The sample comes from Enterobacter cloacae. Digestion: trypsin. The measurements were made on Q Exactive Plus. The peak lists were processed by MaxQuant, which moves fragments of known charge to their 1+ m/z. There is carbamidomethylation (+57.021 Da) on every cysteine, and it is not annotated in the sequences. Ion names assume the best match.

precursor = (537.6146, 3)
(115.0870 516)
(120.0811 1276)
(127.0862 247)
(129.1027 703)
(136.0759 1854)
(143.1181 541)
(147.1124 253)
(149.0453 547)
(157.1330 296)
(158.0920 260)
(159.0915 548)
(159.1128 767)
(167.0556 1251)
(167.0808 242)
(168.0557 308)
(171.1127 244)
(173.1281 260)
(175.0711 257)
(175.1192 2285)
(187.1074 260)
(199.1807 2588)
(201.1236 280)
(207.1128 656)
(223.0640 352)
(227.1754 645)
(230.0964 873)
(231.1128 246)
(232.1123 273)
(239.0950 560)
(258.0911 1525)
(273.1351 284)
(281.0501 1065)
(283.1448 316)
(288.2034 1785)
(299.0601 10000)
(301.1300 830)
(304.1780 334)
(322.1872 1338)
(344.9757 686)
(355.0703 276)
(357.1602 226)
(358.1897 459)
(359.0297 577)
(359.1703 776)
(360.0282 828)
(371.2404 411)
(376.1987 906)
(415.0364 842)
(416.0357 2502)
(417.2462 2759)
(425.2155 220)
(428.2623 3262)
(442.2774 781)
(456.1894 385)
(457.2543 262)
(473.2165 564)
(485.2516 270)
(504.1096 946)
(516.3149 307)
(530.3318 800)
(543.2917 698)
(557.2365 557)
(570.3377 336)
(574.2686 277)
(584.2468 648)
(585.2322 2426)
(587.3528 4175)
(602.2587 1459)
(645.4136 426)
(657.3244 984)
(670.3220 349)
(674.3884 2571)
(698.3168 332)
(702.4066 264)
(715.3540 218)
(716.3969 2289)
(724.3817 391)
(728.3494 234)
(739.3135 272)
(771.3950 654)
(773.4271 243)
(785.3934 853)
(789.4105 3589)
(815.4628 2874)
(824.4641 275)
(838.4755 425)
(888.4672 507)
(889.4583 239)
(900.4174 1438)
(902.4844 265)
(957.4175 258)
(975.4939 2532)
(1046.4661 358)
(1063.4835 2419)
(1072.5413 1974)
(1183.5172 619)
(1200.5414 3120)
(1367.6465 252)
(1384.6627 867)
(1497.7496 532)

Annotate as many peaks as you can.
immonium Y 136.0759, y1-NH3 158.0920, y1 175.1192, a2 199.1807, b2 227.1754, AIH internal 322.1872, y3 371.2404, y4 428.2623, AIHY internal 485.2516, y5 543.2917, y8 785.3934, y9 900.4174, y10 1063.4835, y11-NH3 1183.5172, y11 1200.5414, y13-NH3 1367.6465, y13 1384.6627, y14 1497.7496

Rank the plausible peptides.
* LLAIHYDGANDGPVR (prob. 0.99)